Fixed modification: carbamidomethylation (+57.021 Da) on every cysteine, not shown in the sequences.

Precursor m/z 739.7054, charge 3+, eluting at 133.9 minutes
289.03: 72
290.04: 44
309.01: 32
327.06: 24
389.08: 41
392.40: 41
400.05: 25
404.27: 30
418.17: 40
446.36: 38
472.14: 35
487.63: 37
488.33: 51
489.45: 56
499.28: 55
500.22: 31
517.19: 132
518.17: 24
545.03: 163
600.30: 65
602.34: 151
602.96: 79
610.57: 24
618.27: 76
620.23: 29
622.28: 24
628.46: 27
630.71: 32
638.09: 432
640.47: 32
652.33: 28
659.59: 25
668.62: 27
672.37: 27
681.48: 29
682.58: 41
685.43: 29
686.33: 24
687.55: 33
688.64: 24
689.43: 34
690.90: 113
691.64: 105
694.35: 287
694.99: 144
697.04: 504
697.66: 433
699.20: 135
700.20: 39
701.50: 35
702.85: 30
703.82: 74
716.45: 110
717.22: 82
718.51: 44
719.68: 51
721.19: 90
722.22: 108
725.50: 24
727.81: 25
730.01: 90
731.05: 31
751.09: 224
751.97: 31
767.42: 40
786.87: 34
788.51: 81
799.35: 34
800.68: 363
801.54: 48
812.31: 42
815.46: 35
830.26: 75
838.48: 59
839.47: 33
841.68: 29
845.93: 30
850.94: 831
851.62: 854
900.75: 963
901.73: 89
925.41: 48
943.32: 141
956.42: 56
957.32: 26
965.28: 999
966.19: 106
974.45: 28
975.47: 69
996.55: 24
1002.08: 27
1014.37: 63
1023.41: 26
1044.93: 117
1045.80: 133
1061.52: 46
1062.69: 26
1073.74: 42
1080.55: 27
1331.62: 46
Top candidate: AGCEVTVLLADLHAFLDNMK (prob. 0.99)
Mods: only the fixed ones
Elemental formula: C97H157N25O30S2
Mass error: -1.2 ppm
Matched intensity: 56%
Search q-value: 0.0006
Source protein: Tyrosine--tRNA ligase, cytoplasmic (TYS1, P36421)
Position in protein: 69-88
Protein's organism: Saccharomyces cerevisiae
Observed mass: 2216.094 Da
Order not shown by the fragments: A1-G2, A10-D11, L16-K20
Peak labels: 289.03 = b3, 418.17 = b4, 517.19 = b5, 518.17 = b5 13C, 545.03 = y9++, 602.34 = y10++ or y5-H2O, 618.27 = b6, 620.23 = y5, 638.09 = y11++, 694.35 = y12++, 697.04 = y18+++, 699.20 = b7-H2O, 700.20 = b7-H2O 13C, 751.09 = y13++, 767.42 = y6, 800.68 = y14++, 830.26 = b8, 838.48 = y7, 839.47 = y7 13C, 850.94 = y15++, 900.75 = y16++, 943.32 = b9, 965.28 = y17++, 975.47 = y8, 1044.93 = y18++

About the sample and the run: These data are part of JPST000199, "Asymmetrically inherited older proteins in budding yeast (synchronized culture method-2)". Source organism: Saccharomyces cerevisiae. The study seeks yeast proteins whose older copies are preferentially retained by mother cells at division, which may contribute to replicative aging. Virgin G1 cells were grown through one synchronized cycle while newly synthesized proteins were labelled with stable-isotope amino acids; mother and daughter cells were then separated and their proteomes analysed in three datasets, each fractionated. Virgin G1 cells cell-surface biotinylated, one synchronized cycle with stable-isotope amino acid labelling of new proteins; mothers and daughters separated; proteins fractionated (24 fractions) and analysed by LC-MS/MS on LTQ Orbitrap. Recorded for this sample: run type: fraction series; material: mother cells; time: one synchronized cell cycle from virgin G1 cells; fraction: 4. Peptides were produced with trypsin as the protease. The data come from LTQ Orbitrap. Fragment masses are of low resolution, good to about 0.5 m/z.